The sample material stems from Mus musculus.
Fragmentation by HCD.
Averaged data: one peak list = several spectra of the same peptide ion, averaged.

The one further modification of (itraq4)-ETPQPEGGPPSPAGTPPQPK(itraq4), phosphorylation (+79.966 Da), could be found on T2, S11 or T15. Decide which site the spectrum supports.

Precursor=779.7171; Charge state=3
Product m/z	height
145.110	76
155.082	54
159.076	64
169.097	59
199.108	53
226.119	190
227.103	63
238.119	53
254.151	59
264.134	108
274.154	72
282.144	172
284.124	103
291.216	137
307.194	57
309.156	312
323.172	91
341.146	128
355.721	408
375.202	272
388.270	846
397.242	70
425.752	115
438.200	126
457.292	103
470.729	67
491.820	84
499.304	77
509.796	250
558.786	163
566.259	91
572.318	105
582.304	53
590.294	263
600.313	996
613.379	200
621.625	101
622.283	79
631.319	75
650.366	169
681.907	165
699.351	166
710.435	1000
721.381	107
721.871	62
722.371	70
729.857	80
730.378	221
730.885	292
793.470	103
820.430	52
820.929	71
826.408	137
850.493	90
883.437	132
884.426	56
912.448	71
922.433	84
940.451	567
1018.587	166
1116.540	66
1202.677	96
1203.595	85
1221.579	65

The modification is on T15: (itraq4)-ETPQPEGGPPSPAGT(ph)PPQPK(itraq4). On the basis of y(9)^2 at 558.786 and b(11) at 1221.579, the site that fits is T15, not S11. Evidence: b(2) at 375.202, b(4) at 600.313 and b(8) at 940.451. Fits T15. Does not fit T2.

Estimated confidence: high
Peak identities: 145.110 = cleaved tag, 155.082 = int GP, 169.097 = int PA, 199.108 = int TP, 226.119 = int PQ, 227.103 = int PE, 264.134 = int PPS-H2O, 274.154 = b(1), 282.144 = int PPS, 284.124 = int PEG, 291.216 = y(1), 307.194 = y(4)^2, 309.156 = int GGPP, 323.172 = int PQP, 341.146 = int PEGG, 355.721 = y(5)^2, 375.202 = b(2), 388.270 = y(2), 397.242 = y(6)-H3PO4^2, 425.752 = y(7)-H3PO4^2, 438.200 = int PEGGP, 499.304 = y(3)-NH3, 509.796 = y(9)-H3PO4^2, 558.786 = y(9)^2, 566.259 = int PQPEGG, 572.318 = a(4), 582.304 = b(4)-H2O, 600.313 = b(4), 613.379 = y(4), 650.366 = y(12)-H3PO4^2, 699.351 = y(12)^2, 710.435 = y(5), 793.470 = y(6)-H3PO4, 820.430 = y(16)-H3PO4^2, 820.929 = y(16)-H3PO4^2 M+1, 826.408 = b(6), 850.493 = y(7)-H3PO4, 883.437 = b(7), 884.426 = b(7) M+1, 912.448 = a(8), 922.433 = b(8)-H2O, 940.451 = b(8), 1018.587 = y(9)-H3PO4, 1202.677 = y(11)-H3PO4, 1203.595 = y(10), 1221.579 = b(11)